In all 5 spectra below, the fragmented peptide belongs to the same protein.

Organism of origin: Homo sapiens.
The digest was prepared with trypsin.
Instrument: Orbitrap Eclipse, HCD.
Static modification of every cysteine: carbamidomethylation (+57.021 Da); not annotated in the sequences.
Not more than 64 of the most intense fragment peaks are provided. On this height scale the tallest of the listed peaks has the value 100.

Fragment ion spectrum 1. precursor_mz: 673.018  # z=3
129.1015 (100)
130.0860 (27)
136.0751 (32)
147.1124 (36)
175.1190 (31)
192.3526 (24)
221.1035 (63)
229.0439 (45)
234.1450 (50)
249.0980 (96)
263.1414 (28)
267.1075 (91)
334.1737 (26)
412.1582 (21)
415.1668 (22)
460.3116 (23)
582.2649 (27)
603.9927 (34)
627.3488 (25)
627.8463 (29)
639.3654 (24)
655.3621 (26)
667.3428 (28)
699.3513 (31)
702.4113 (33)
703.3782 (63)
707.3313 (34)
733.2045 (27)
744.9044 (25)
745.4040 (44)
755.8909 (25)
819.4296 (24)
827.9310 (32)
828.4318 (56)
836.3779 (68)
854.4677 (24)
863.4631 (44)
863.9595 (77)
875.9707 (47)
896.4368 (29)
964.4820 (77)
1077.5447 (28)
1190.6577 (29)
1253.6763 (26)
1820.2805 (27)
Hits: {"EHYVAVQLLKEECGTLK": "99%"}
Fragment assignments:
147.1124 y1 +K
707.3313 y6
836.3779 y7 +E
964.4820 y8 +K
1077.5447 y9 +L
1190.6577 y10 +L
744.9044 y13^2 +AVQ
875.9707 y15^2 +YV
267.1075 b2 +EH
699.3513 b6
129.1015 y1-H2O
130.0860 y1-NH3
249.0980 b2-H2O
412.1582 b3-H2O
582.2649 b5-H2O
667.3428 precursor-NH3^3
334.1737 int(YVA)
136.0751 imm(Y)
745.4040 y13^2 iso1

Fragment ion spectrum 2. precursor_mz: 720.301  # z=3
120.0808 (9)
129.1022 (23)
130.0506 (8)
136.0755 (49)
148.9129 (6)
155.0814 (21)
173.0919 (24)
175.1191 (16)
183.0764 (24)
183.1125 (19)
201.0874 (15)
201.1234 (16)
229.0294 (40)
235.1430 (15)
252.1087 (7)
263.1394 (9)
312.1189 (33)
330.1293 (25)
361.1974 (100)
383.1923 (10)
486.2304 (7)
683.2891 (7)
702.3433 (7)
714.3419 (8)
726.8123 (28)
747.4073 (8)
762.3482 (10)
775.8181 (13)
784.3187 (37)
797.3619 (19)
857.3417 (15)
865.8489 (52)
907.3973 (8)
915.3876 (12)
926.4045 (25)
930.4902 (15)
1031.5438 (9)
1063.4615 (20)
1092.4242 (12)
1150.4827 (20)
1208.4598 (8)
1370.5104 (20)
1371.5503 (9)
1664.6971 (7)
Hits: {"EAEVYDSSQSHESFSDWR": "99%"}
Fragment assignments:
175.1191 y1 +R
361.1974 y2 +W
797.3619 y6
926.4045 y7 +E
1063.4615 y8 +H
1150.4827 y9 +S
683.2891 y11^2 +SQ
726.8123 y12^2 +S
784.3187 y13^2 +D
865.8489 y14^2 +Y
915.3876 y15^2 +V
201.0874 b2 +EA
330.1293 b3 +E
775.8181 y13-NH3^2
857.3417 y14-NH3^2
183.0764 b2-H2O
312.1189 b3-H2O
173.0919 a2
235.1430 int(VY-CO)
263.1394 int(VY)
120.0808 imm(F)
136.0755 imm(Y)

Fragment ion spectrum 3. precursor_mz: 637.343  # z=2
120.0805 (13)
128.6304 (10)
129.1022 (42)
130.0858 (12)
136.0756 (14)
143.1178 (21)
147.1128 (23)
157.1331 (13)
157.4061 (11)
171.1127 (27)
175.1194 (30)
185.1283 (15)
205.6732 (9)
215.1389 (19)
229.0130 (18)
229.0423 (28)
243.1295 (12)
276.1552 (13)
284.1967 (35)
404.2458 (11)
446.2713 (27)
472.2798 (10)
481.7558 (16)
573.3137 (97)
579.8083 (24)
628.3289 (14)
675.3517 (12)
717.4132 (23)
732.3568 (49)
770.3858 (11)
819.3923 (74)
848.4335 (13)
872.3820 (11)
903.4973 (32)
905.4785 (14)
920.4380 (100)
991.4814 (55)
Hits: {"ELQWALEKEK": "99%"}
Fragment assignments:
147.1128 y1 +K
276.1552 y2 +E
404.2458 y3 +K
717.4132 y6 +ALE
903.4973 y7 +W
243.1295 b2 +EL
129.1022 y1-H2O
130.0858 y1-NH3
215.1389 a2
628.3289 precursor-H2O^2

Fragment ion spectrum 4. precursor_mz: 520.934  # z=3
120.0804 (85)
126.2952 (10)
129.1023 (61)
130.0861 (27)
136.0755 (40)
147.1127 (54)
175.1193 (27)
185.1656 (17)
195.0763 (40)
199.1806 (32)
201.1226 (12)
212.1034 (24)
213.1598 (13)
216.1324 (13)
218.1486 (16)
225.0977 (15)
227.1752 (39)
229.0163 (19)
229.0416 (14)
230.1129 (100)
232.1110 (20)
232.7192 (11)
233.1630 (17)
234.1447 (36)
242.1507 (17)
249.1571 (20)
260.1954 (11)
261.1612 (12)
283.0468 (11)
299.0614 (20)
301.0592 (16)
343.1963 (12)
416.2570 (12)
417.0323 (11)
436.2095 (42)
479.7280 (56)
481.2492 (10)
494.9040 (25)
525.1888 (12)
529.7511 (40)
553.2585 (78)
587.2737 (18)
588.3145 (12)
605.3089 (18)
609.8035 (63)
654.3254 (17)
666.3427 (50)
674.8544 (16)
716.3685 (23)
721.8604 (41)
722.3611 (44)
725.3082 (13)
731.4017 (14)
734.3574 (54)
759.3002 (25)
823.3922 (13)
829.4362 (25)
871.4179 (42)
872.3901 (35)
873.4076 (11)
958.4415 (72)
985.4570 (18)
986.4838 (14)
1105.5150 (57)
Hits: {"TQLLFSHEEELSK": "99%"}
Fragment assignments:
147.1127 y1 +K
234.1447 y2 +S
605.3089 y5 +EEL
734.3574 y6 +E
871.4179 y7 +H
436.2095 y7^2
958.4415 y8 +S
479.7280 y8^2
1105.5150 y9 +F
553.2585 y9^2
609.8035 y10^2 +L
666.3427 y11^2 +L
230.1129 b2 +TQ
343.1963 b3 +L
129.1023 y1-H2O
130.0861 y1-NH3
216.1324 y2-H2O
721.8604 y12-NH3^2
212.1034 b2-H2O
199.1806 int(LL-CO)
201.1226 int(LS)
225.0977 int(SH)
227.1752 int(LL)
233.1630 int(LF-CO)
242.1507 int(QL)
261.1612 int(LF)
120.0804 imm(F)
722.3611 y12-NH3^2 iso1

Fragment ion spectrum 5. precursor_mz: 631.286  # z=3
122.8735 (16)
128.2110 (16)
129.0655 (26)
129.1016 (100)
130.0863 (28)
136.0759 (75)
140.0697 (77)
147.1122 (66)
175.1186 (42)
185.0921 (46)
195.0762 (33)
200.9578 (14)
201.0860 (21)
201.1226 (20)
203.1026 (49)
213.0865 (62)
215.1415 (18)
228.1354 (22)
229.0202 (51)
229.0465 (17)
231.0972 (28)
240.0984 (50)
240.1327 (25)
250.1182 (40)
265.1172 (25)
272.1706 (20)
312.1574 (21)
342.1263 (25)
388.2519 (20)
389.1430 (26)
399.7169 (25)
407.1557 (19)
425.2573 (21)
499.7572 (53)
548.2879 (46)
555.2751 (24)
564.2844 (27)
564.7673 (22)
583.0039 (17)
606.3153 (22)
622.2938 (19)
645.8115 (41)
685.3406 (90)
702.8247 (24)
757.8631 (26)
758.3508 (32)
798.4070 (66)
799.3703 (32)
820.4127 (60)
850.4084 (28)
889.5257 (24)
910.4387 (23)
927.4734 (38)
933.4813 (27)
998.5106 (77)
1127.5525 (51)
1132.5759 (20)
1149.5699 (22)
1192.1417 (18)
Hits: {"ETEQNYEAEIHCLQK": "99%"}
Fragment assignments:
147.1122 y1 +K
388.2519 y3 +LQ
548.2879 y4 +C
685.3406 y5 +H
399.7169 y6^2 +I
927.4734 y7 +E
998.5106 y8 +A
499.7572 y8^2
1127.5525 y9 +E
564.2844 y9^2
645.8115 y10^2 +Y
702.8247 y11^2 +N
231.0972 b2 +ET
129.1016 y1-H2O
130.0863 y1-NH3
910.4387 y7-NH3
555.2751 y9-H2O^2
757.8631 y12-H2O^2
758.3508 y12-NH3^2
213.0865 b2-H2O
342.1263 b3-H2O
203.1026 a2
201.0860 int(EA)
389.1430 int(NYE-H2O)
407.1557 int(NYE)
136.0759 imm(Y)

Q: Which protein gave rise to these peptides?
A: A-kinase anchor protein 9 (AKAP9, Q99996).